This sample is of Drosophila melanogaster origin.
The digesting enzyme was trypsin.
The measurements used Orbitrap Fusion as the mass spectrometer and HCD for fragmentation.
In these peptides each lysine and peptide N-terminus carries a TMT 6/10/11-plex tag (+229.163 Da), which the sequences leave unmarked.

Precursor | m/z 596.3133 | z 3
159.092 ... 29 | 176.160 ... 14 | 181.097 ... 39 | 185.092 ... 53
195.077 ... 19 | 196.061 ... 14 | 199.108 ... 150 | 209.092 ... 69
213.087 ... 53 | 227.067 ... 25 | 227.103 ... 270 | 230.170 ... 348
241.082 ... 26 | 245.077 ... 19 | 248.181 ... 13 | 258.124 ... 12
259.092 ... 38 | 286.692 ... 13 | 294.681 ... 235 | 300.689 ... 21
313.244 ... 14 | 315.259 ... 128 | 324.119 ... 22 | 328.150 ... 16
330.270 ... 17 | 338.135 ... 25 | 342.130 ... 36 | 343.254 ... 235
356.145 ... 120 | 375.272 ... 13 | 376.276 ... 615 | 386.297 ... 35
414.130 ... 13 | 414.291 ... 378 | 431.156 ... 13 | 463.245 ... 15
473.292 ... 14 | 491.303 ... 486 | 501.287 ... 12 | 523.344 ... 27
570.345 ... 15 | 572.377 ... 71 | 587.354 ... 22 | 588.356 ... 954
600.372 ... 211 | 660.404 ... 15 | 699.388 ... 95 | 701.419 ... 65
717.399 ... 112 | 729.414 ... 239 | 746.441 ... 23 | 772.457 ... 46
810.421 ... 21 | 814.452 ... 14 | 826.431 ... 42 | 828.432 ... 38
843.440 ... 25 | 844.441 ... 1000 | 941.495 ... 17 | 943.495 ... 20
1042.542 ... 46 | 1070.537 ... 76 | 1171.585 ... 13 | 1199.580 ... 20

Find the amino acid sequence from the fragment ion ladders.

The precursor's neutral mass is 1785.918 Da, given m/z 596.3133 and charge 3+.

y series, C-terminal residue first, counted from water plus a proton (19.018):
y1 376.276: +357.258 = K(+229.16)
y2 491.303: +115.027 = D
y3 588.356: +97.053 = P
y4 717.399: +129.043 = E
y6 943.495: +226.096 = tentatively E + P, order unknown
MH+ minus the last y ion: 843.43 = a gap of unknown composition

b series, read from the N-terminus, beginning at a proton (1.007):
b1 343.254: +342.247 = L/I with the terminal +229.16
b2 414.291: +71.037 = A
b3 600.372: +186.081 = W
b4 729.414: +129.042 = E
b5 844.441: +115.027 = D
b6 941.495: +97.054 = P
b7 1070.537: +129.042 = E
b8 1199.580: +129.043 = E
Subtract the last b ion from the whole peptide (MH+, less water): 569.33 = a gap of unknown composition

The spectrum matches IAWEDPEEPDK, whose calculated mass is 1785.919 Da. The ladders do not distinguish L from I.

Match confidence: 0.99
Fragment annotation: y1 +K = 376.276 | y2 +D = 491.303 | y3 +P = 588.356 | y3^2 = 294.681 | y4 +E = 717.399 | y6 +PE = 943.495 | b1 +I = 343.254 | b2 +A = 414.291 | b3 +W = 600.372 | b4 +E = 729.414 | b5 +D = 844.441 | b6 +P = 941.495 | b7 +E = 1070.537 | b8 +E = 1199.580 | y2-H2O = 473.292 | y3-H2O = 570.345 | y4-H2O = 699.388 | y5-H2O = 828.432 | y6-H2O^2 = 463.245 | b5-H2O = 826.431 | a1 = 315.259 | a2 = 386.297 | a3 = 572.377 | a4 = 701.419 | a7 = 1042.542 | a8 = 1171.585 | internal-DP-CO = 185.092 | internal-PE-CO = 199.108 | internal-PE-H2O = 209.092 | internal-DP = 213.087 | internal-ED-H2O = 227.067 | internal-PE = 227.103 | internal-EE-H2O = 241.082 | internal-ED = 245.077 | internal-AW = 258.124 | internal-EE = 259.092 | internal-EDP-H2O = 324.119 | internal-PEE-H2O = 338.135 | internal-EDP = 342.130 | internal-PEE = 356.145 | internal-WED = 431.156 | imm(W) = 159.092 | intact tag = 230.170